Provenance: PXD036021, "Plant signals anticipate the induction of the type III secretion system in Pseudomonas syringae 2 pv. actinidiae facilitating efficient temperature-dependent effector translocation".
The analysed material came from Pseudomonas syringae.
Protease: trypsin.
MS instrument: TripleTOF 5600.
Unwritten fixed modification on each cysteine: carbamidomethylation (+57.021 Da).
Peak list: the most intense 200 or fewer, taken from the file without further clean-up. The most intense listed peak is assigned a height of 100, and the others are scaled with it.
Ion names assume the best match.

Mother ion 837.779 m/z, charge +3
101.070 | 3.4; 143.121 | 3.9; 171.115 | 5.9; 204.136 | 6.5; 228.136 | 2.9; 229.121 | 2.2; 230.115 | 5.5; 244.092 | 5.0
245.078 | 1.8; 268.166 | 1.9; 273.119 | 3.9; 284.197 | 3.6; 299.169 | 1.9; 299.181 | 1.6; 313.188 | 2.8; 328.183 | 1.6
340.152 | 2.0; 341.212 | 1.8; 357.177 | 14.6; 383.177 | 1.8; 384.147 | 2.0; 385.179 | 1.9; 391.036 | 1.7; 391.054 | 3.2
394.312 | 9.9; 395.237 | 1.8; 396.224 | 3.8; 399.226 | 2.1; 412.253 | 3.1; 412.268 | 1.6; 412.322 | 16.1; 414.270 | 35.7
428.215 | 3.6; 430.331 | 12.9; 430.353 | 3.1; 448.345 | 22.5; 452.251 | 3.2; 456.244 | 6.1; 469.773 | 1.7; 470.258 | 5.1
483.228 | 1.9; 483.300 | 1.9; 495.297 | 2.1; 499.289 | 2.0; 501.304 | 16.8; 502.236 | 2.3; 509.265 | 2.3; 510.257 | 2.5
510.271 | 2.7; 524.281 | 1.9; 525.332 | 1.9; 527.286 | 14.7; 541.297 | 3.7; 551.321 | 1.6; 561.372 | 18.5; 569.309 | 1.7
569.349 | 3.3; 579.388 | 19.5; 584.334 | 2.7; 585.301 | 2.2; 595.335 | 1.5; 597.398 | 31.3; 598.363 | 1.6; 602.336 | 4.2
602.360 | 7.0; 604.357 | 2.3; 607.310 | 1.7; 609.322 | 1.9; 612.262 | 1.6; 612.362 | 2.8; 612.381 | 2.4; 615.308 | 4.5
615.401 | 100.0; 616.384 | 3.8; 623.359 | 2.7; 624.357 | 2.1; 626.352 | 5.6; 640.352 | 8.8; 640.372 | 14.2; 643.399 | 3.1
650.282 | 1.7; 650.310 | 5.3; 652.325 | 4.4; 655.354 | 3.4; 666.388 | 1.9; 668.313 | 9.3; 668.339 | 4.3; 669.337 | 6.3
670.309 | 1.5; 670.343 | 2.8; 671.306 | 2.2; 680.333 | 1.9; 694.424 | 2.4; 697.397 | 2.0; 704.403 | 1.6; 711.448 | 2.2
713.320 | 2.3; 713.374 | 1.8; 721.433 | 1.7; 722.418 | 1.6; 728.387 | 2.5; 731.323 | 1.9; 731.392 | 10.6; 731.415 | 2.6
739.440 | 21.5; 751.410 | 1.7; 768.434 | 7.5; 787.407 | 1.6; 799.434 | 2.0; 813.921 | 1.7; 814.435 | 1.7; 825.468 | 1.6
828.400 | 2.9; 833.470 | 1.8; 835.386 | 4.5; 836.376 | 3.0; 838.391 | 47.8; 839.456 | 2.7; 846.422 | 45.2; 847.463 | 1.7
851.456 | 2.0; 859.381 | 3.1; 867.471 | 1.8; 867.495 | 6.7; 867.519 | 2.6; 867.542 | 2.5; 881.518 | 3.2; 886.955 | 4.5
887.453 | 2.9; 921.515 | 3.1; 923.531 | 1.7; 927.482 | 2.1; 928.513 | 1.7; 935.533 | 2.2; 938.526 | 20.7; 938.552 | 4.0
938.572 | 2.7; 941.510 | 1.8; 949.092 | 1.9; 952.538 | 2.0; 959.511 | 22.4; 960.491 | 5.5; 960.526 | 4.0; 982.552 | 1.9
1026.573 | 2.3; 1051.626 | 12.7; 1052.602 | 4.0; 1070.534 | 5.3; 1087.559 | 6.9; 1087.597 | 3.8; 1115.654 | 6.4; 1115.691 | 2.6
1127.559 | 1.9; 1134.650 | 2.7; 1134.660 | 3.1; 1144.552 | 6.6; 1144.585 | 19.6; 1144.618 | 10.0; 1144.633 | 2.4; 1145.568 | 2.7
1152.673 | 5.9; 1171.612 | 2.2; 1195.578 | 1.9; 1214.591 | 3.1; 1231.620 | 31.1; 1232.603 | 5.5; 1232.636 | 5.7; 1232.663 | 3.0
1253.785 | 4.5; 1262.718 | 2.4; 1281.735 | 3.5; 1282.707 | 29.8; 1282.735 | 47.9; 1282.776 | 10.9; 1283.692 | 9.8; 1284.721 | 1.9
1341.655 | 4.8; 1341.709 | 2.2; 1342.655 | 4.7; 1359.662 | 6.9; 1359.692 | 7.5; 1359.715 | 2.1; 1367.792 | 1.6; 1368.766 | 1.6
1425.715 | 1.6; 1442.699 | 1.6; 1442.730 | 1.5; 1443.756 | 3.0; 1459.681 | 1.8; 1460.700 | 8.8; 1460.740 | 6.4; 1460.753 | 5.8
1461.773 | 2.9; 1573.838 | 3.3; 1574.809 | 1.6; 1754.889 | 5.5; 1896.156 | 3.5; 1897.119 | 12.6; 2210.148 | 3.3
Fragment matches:
- y2 +GK, 204.14
- y4 +PL, 414.27
- y5 +S, 501.30
- y6 +T, 602.36
- y7 +E, 731.39
- y8 +D, 846.42
- y9 +L, 959.51
- y10 +Q, 1087.56
- y11 +G, 1144.59
- y12 +S, 1231.62
- y13 +Q, 1359.66
- y13²⁺, 680.33
- y14 +T, 1460.74
- y15 +L, 1573.84
- y15²⁺, 787.41
- y17²⁺ +QA, 886.96
- b2 +AV, 171.12
- b3 +I, 284.20
- b4 +D, 399.23
- b5 +Q, 527.29
- b6 +L, 640.37
- b7 +V, 739.44
- b8 +Q, 867.50
- b9 +A, 938.53
- b10 +L, 1051.63
- b11 +T, 1152.67
- y5-H2O, 483.30
- y6-H2O, 584.33
- y7-H2O, 713.37
- y8-H2O, 828.40
- y9-H2O, 941.51
- y10-NH3, 1070.53
- y11-NH3, 1127.56
- y12-NH3, 1214.59
- y12-H2O²⁺, 607.31
- y13-H2O, 1341.66
- y14-H2O, 1442.73
- y16-H2O²⁺, 813.92
- y17-H2O, 1754.89
- y18-H2O²⁺, 927.48
- y21-H2O, 2210.15
- b5-H2O, 509.27
- b5-NH3, 510.26
- b7-H2O, 721.43
- b7-NH3, 722.42
- b9-NH3, 921.52
- b11-H2O, 1134.65
- b12-H2O, 1262.72
- a2, 143.12
- a5, 499.29
- int. PLG, 268.17
- int. QSG, 273.12
- int. QAL, 313.19
- int. IDQ, 357.18
- int. VIDQ, 456.24
- imm(Q), 101.07
- y17²⁺+i, 887.45
- y13-H2O+i, 1342.66
Candidate peptides:
- AVIDQLVQALTQSGQLDETSPLGK	99%
Molecular formula: C108H183N29O39
Calculated monoisotopic mass: 2510.3228 Da
Bonds covered: 20 of 23
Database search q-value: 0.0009
Neutral mass: 2510.315 Da
Stretches of unproven order: A1-V2, P21-L22, G23-K24